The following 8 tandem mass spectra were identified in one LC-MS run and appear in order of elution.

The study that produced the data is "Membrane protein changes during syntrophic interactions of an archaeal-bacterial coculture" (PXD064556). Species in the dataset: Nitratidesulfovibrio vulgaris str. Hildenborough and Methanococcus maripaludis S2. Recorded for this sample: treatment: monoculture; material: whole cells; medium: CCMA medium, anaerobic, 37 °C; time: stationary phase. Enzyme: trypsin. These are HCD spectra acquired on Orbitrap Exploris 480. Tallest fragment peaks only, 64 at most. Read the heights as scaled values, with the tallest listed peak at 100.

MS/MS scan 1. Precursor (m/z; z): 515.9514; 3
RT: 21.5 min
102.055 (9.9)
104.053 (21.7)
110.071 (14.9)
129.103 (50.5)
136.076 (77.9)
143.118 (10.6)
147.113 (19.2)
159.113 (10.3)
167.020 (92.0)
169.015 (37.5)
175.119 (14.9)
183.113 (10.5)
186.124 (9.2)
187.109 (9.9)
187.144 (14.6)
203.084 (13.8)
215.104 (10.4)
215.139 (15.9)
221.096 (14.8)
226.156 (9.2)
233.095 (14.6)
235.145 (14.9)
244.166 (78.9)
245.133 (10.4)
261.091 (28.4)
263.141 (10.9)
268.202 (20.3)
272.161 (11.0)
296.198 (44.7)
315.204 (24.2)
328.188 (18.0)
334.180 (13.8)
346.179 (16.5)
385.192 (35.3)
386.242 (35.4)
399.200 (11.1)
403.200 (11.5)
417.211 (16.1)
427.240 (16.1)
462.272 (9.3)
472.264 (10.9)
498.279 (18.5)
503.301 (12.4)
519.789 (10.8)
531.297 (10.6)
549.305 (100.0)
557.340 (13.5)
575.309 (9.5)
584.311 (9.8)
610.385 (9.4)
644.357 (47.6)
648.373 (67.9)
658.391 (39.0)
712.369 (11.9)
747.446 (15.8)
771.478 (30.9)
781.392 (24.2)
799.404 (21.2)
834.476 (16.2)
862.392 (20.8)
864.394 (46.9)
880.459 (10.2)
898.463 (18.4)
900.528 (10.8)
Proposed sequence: GKVYTYSVVYAAPK (99%)
Fragment matches:
147.113 → y1 +K
244.166 → y2 +P
315.204 → y3 +A
386.242 → y4 +A
648.373 → y6 +VY
747.446 → y7 +V
834.476 → y8 +S
186.124 → b2 +GK
549.305 → b5 +VYT
712.369 → b6 +Y
799.404 → b7 +S
898.463 → b8 +V
129.103 → y1-H2O
226.156 → y2-H2O
531.297 → b5-H2O
781.392 → b7-H2O
880.459 → b8-H2O
334.180 → VYA internal
403.200 → YAAP internal
136.076 → imm Y

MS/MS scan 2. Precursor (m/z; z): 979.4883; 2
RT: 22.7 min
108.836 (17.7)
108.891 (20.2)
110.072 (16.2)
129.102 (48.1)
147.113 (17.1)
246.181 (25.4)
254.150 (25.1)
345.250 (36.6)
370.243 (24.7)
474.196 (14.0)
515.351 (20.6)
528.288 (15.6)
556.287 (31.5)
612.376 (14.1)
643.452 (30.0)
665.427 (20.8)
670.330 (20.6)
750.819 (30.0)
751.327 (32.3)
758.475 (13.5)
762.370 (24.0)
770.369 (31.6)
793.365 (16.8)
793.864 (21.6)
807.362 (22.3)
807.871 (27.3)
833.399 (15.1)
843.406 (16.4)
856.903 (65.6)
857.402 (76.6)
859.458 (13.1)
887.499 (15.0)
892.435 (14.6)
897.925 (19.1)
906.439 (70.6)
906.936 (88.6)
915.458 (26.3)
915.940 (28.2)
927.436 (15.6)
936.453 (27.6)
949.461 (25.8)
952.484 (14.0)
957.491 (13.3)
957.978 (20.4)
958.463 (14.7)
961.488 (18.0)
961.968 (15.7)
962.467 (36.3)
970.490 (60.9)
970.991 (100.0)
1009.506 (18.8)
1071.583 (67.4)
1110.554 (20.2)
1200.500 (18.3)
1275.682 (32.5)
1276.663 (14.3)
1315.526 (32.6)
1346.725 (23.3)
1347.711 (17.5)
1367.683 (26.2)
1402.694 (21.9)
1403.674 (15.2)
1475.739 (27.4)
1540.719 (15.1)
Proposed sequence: EFNTVSAVTGPVDHVSNGK (90%)
Fragment matches:
147.113 → y1 +K
952.484 → y9
1009.506 → y10 +G
1110.554 → y11 +T
1367.683 → y14 +SAV
949.461 → b9
906.439 → b18++
129.102 → y1-H2O
474.196 → b4-H2O
897.925 → b18-NH3++
110.072 → imm H
906.936 → b18++ isotope

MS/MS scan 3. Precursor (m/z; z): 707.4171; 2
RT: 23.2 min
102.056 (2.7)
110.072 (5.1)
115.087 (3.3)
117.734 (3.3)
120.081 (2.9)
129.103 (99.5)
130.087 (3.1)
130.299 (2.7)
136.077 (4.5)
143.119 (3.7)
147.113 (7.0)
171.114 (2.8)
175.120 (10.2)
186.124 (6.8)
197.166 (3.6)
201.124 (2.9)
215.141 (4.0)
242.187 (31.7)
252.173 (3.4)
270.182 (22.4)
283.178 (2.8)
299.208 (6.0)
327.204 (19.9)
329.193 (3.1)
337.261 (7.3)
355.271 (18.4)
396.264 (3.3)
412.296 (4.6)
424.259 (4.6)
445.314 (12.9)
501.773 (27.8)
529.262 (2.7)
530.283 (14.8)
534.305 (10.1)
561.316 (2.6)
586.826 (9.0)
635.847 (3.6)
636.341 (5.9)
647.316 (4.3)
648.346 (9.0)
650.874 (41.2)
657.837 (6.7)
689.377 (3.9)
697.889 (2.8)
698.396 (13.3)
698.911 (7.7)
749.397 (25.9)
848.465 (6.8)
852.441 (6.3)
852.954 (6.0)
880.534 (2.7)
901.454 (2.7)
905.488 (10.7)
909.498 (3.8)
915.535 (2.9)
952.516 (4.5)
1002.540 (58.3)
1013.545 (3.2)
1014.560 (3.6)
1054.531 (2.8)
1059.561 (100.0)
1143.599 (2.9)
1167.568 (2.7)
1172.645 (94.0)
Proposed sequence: IKLGPGVTNPYVR (99%)
Fragment matches:
175.120 → y1 +R
534.305 → y4 +PYV
648.346 → y5 +N
749.397 → y6 +T
848.465 → y7 +V
905.488 → y8 +G
1002.540 → y9 +P
501.773 → y9++
1059.561 → y10 +G
530.283 → y10++
1172.645 → y11 +L
586.826 → y11++
650.874 → y12++ +K
242.187 → b2 +IK
355.271 → b3 +L
412.296 → b4 +G
880.534 → b9
337.261 → b3-H2O
143.119 → LG-CO internal
171.114 → LG internal
201.124 → VT internal
299.208 → KLG internal
396.264 → KLGP internal
136.077 → imm Y

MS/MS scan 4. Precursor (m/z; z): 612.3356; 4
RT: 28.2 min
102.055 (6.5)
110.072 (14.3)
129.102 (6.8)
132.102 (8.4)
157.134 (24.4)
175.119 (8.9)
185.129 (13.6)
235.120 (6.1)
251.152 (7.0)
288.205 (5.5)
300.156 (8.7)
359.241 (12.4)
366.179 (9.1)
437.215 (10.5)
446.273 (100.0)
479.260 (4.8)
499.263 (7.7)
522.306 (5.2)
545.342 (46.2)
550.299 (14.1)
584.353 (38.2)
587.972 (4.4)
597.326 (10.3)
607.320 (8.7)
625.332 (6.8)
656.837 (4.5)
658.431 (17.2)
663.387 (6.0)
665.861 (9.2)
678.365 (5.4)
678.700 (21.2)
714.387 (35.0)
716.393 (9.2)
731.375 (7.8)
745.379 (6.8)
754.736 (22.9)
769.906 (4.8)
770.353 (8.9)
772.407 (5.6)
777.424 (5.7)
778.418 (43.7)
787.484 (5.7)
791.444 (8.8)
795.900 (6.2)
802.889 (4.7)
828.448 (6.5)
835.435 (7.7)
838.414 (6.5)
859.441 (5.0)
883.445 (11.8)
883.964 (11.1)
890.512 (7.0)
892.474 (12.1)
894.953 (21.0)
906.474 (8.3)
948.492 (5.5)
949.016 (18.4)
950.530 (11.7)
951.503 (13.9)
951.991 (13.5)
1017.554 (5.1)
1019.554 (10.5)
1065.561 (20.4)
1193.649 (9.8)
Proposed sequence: LADIHLQVEPHKDYELVSALR (99%)
Fragment matches:
175.119 → y1 +R
288.205 → y2 +L
359.241 → y3 +A
446.273 → y4 +S
545.342 → y5 +V
658.431 → y6 +L
950.530 → y8 +YE
1065.561 → y9 +D
1193.649 → y10 +K
597.326 → y10++
665.861 → y11++ +H
714.387 → y12++ +P
828.448 → y14++ +VE
892.474 → y15++ +Q
949.016 → y16++ +L
1017.554 → y17++ +H
678.700 → y17+++
716.393 → y18+++ +I
754.736 → y19+++ +D
778.418 → y20+++ +A
185.129 → b2 +LA
300.156 → b3 +D
550.299 → b5 +IH
663.387 → b6 +L
791.444 → b7 +Q
890.512 → b8 +V
1019.554 → b9 +E
894.953 → b15++
951.503 → b16++ +L
769.906 → y13-H2O++
883.964 → y15-NH3++
157.134 → a2
522.306 → a5
235.120 → PH internal
251.152 → IH internal
366.179 → DIH internal
437.215 → ADIH internal
479.260 → DIHL internal
770.353 → PHKDYE internal
102.055 → imm E
110.072 → imm H

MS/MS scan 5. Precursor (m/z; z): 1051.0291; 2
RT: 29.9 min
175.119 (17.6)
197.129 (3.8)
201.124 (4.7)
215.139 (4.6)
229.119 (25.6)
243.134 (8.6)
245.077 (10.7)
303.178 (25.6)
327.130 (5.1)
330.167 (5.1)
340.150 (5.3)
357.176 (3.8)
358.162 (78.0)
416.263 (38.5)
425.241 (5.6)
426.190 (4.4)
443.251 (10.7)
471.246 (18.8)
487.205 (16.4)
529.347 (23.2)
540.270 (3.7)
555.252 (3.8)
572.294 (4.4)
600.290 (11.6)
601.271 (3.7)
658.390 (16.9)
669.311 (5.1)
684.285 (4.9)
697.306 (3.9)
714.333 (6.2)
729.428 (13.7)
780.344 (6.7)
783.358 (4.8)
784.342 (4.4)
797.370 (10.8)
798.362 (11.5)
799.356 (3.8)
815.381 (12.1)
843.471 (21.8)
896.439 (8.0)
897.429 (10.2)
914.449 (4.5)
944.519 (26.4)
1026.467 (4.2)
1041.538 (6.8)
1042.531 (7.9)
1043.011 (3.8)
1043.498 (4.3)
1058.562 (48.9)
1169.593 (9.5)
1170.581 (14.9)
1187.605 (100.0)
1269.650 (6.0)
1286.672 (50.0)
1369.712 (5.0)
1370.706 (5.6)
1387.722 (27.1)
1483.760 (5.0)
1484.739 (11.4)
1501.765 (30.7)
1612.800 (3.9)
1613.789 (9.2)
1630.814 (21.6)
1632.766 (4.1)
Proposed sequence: LDEIENTVENTNAEIIQR (99%)
Fragment matches:
175.119 → y1 +R
303.178 → y2 +Q
416.263 → y3 +I
529.347 → y4 +I
658.390 → y5 +E
729.428 → y6 +A
843.471 → y7 +N
944.519 → y8 +T
1058.562 → y9 +N
1187.605 → y10 +E
1286.672 → y11 +V
1387.722 → y12 +T
1501.765 → y13 +N
1630.814 → y14 +E
229.119 → b2 +LD
358.162 → b3 +E
471.246 → b4 +I
600.290 → b5 +E
714.333 → b6 +N
815.381 → b7 +T
914.449 → b8 +V
1043.498 → b9 +E
1041.538 → y9-NH3
1169.593 → y10-H2O
1170.581 → y10-NH3
1269.650 → y11-NH3
1369.712 → y12-H2O
1370.706 → y12-NH3
1483.760 → y13-H2O
1484.739 → y13-NH3
1612.800 → y14-H2O
1613.789 → y14-NH3
340.150 → b3-H2O
697.306 → b6-NH3
797.370 → b7-H2O
896.439 → b8-H2O
897.429 → b8-NH3
1026.467 → b9-NH3
201.124 → a2
330.167 → a3
443.251 → a4
572.294 → a5
215.139 → EI-CO internal
243.134 → EI internal
245.077 → DE internal
357.176 → IEN internal
487.205 → DEIE internal

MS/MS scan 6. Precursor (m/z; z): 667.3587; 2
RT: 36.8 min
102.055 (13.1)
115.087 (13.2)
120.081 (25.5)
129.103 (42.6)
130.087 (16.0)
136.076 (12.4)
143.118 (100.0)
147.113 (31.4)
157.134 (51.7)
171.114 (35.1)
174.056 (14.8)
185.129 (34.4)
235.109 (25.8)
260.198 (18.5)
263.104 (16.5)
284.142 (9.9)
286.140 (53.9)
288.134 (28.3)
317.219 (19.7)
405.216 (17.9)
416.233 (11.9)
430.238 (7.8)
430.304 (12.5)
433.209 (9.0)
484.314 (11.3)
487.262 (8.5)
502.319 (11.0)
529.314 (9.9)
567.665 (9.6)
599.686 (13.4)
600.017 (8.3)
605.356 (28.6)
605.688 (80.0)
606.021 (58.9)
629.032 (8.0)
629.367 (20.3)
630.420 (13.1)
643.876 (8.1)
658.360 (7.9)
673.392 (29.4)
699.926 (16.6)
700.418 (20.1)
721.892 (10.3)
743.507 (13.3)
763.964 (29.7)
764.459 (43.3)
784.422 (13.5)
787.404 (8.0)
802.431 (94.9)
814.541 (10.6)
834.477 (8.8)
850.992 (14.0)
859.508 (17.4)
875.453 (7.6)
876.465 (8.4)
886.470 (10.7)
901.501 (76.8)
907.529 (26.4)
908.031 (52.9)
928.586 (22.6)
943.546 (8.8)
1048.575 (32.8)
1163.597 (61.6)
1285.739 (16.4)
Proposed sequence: GIDFVENELGLK (99%)
Fragment matches:
147.113 → y1 +K
260.198 → y2 +L
317.219 → y3 +G
430.304 → y4 +L
673.392 → y6 +NE
802.431 → y7 +E
901.501 → y8 +V
1048.575 → y9 +F
1163.597 → y10 +D
171.114 → b2 +GI
286.140 → b3 +D
433.209 → b4 +F
129.103 → y1-H2O
130.087 → y1-NH3
784.422 → y7-H2O
143.118 → a2
405.216 → a4
235.109 → DF-CO internal
263.104 → DF internal
102.055 → imm E
120.081 → imm F

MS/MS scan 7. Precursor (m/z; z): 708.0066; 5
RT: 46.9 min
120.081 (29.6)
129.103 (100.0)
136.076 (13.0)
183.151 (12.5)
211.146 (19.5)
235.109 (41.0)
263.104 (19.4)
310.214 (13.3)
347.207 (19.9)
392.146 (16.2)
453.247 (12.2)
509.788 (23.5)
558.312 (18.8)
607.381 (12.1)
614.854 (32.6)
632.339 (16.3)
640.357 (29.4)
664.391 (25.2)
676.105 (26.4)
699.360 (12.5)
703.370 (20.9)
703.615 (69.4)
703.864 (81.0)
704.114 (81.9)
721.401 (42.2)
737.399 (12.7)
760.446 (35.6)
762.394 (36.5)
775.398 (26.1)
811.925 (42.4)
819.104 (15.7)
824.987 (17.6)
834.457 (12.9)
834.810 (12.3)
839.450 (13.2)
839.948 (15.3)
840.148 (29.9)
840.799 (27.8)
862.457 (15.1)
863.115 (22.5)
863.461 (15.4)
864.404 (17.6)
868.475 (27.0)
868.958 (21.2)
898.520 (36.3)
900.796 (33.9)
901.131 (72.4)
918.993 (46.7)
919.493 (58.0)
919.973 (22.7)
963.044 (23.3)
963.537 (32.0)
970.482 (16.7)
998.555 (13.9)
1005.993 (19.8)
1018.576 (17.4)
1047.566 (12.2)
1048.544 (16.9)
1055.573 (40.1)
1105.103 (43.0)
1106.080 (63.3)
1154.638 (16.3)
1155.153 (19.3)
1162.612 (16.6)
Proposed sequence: GHKIEGVPSLPLVVNAEFESLVKTKEVLEVFK (90%)
Fragment matches:
760.446 → y13++
824.987 → y14++ +E
898.520 → y15++ +F
963.044 → y16++ +E
998.555 → y17++ +A
1055.573 → y18++ +N
1105.103 → y19++ +V
1154.638 → y20++ +V
840.148 → y22+++ +PL
721.401 → b7
453.247 → b9++ +PS
1018.576 → b10 +L
509.788 → b10++
558.312 → b11++ +P
614.854 → b12++ +L
664.391 → b13++ +V
129.103 → y1-H2O
862.457 → b17-NH3++
310.214 → PLV internal
607.381 → PSLPLV internal
120.081 → imm F
963.537 → y16++ isotope

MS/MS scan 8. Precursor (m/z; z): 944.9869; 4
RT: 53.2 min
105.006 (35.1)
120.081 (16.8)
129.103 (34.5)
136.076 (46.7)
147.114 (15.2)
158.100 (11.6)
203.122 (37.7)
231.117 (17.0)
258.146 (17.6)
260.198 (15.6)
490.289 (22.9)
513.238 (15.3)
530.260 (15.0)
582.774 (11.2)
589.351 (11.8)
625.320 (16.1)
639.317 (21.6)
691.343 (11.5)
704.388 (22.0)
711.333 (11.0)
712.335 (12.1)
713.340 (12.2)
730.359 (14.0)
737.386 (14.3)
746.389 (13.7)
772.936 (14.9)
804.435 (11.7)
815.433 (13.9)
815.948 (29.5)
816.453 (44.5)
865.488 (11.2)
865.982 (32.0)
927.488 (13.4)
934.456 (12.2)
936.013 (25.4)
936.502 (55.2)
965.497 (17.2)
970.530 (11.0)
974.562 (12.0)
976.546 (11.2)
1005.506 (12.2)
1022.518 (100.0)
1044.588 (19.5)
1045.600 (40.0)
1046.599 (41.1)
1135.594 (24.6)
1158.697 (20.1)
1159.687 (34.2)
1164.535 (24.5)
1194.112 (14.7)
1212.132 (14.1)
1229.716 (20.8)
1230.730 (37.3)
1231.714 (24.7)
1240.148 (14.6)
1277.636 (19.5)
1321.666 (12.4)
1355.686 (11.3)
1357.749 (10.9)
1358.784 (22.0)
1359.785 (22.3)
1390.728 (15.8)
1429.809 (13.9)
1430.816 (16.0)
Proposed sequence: MVSAANHPNIELITFAEIKNIDGYIGNFDVTLEK (90%)
Fragment matches:
147.114 → y1 +K
490.289 → y4 +TLE
589.351 → y5 +V
704.388 → y6 +D
965.497 → y8 +NF
1022.518 → y9 +G
1135.594 → y10 +I
1355.686 → y12 +GY
1194.112 → y21++
231.117 → b2 +MV
711.333 → b7
1164.535 → b11
582.774 → b11++
1277.636 → b12 +L
639.317 → b12++
1390.728 → b13 +I
746.389 → b14++ +T
1240.148 → b23++
1321.666 → b24++ +Y
129.103 → y1-H2O
258.146 → y2-H2O
1005.506 → y9-NH3
737.386 → b14-H2O++
203.122 → a2
120.081 → imm F
136.076 → imm Y